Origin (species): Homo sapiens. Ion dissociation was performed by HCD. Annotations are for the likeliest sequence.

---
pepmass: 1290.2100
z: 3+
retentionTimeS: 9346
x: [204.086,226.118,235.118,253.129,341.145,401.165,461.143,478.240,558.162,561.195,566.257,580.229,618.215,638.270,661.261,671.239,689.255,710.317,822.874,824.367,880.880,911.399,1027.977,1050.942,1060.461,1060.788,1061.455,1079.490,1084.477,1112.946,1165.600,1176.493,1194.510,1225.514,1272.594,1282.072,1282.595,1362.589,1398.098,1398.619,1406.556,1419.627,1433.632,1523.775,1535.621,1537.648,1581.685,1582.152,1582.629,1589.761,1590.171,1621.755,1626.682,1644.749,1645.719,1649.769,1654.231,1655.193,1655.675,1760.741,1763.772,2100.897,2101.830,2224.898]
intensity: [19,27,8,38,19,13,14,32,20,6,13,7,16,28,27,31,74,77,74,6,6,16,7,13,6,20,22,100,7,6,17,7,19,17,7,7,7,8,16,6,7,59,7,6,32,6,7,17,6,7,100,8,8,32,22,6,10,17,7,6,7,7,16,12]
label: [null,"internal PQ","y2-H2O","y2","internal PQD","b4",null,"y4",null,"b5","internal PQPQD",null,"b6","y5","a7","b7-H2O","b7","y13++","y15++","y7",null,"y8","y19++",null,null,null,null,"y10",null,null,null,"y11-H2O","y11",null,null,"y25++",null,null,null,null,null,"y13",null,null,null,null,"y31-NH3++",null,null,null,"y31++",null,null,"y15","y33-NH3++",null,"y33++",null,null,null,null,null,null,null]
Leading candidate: DDIGC(+57.02)GAPGC(+57.02)AAC(+57.02)GGAHEGPALEPQPQDPASSVC(+57.02)PQPH as its M+1 isotope [probable, 90%]
Modified residues: carbamidomethylation on C5, carbamidomethylation on C10, carbamidomethylation on C13 and carbamidomethylation on C34
Calculated monoisotopic mass: 3866.6141 Da
Explained intensity: 69%
Cleavages seen: 15 of 37
Protein's organism: Homo sapiens
Precursor neutral mass: 3867.608 Da (M+1 peak)
Order not fixed by the main ion series: D1-G4, P8-C13, G14-G19, P20-E23, P24-Q25, P26-Q27, P29-A30, S32-V33, P35-Q36, P37-H38